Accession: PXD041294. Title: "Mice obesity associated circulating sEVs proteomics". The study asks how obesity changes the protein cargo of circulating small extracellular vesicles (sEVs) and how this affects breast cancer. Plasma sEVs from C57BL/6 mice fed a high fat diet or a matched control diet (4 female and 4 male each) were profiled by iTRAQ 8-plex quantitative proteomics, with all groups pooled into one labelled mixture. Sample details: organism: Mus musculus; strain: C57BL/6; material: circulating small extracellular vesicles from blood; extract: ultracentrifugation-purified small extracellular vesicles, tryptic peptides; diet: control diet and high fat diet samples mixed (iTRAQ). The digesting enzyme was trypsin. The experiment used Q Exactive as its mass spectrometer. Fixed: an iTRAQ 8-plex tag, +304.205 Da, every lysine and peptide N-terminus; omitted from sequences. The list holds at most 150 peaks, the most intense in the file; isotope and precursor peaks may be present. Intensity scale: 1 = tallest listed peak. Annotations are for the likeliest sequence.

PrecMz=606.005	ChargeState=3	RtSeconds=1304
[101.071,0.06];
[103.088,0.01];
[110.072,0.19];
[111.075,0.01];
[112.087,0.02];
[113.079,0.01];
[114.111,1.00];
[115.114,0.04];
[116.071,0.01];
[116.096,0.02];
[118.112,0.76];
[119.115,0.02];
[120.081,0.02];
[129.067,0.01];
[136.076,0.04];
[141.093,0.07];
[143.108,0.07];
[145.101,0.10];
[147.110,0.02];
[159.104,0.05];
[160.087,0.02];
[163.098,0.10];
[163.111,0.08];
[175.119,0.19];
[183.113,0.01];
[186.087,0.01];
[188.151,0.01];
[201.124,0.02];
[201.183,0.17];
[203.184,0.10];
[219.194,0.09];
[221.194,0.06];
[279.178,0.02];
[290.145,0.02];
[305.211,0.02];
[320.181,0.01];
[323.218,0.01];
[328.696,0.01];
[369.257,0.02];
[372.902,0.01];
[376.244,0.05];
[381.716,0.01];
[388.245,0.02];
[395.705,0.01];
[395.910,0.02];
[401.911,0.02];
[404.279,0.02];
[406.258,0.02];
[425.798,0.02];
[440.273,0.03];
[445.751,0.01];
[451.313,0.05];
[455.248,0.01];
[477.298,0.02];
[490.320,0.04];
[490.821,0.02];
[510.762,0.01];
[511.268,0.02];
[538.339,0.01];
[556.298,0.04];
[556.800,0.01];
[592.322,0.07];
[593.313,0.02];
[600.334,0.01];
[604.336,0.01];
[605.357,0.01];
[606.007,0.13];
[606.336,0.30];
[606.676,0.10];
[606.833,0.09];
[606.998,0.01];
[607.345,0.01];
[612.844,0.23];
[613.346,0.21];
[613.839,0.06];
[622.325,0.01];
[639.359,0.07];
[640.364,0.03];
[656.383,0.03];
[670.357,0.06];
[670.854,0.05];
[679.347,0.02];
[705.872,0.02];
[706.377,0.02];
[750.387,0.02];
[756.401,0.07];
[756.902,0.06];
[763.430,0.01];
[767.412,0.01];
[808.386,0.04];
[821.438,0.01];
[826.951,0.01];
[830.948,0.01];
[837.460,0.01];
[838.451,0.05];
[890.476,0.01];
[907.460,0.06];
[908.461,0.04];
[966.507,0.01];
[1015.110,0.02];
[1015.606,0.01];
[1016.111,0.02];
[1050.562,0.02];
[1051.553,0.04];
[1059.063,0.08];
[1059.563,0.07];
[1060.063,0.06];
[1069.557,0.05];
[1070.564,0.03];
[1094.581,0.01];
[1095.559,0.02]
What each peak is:
tag reporter: 114.111
tag reporter: 118.112
y12++: 612.844
y12++ isotope: 613.346
y1+: 175.119
parent+++: 606.007
b3+: 592.322
y5-NH3+: 639.359
immonium Q: 101.071
y13++: 670.357
y7-NH3+: 838.451
y13++ isotope: 670.854
tag reporter: 115.114
y11++: 556.298
y5-NH3+ isotope: 640.364
y5+: 656.383
immonium R-NH3: 112.087
b2+: 477.298
y14++: 705.872
y14++ isotope: 706.377
b1+: 406.258
tag reporter: 119.115
intact tag: 305.211
y2+: 290.145
y12-NH3++: 604.336
y6-NH3+: 767.412
y7-H2O+: 837.460
parent-NH3+++: 600.334
b7+: 890.476
y8-NH3++: 455.248
y9-NH3+: 966.507
y11-NH3+: 1094.581
y5-NH3++: 320.181
b14++: 821.438
internal GAG: 186.087
y11++ isotope: 556.800
y5++: 328.696
Proposed peptide: TAN[Deamidated]LGAGAAQPLRDR, probability 0.99
Modified residues: deamidation on N3
Molecular formula: C69[13C]7H130N25[15N]O25
Monoisotopic mass: 1814.9906 Da
Share of listed intensity explained: 52%
Cleavages seen: 8 of 14